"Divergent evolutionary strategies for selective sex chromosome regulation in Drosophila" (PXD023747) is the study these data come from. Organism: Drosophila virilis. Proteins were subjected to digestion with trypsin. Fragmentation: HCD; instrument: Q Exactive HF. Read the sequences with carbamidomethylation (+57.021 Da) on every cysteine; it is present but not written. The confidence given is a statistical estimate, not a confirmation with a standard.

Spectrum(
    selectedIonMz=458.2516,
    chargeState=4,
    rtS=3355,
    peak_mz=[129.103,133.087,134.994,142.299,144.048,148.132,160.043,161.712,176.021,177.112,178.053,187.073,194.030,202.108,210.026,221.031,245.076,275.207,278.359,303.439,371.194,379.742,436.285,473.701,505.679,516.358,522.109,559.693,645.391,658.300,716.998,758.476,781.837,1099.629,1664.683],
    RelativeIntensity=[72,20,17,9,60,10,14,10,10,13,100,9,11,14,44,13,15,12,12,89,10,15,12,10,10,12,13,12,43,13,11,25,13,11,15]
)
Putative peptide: VKTGEEADELLEQIKK
Confidence in the match: probable, 90%
Modifications: none; Formula: C79H136N20O29; Precursor mass error: -0.5 ppm; Bonds covered: 5 of 15; Precursor neutral mass: 1828.977 Da
Peak annotations:
| m/z | ion |
|---|---|
| 275.207 | y2 |
| 516.358 | y4 |
| 645.391 | y5 |
| 758.476 | y6 |
| 379.742 | y6^2 |
| 436.285 | y7^2 |
| 129.103 | y1-H2O |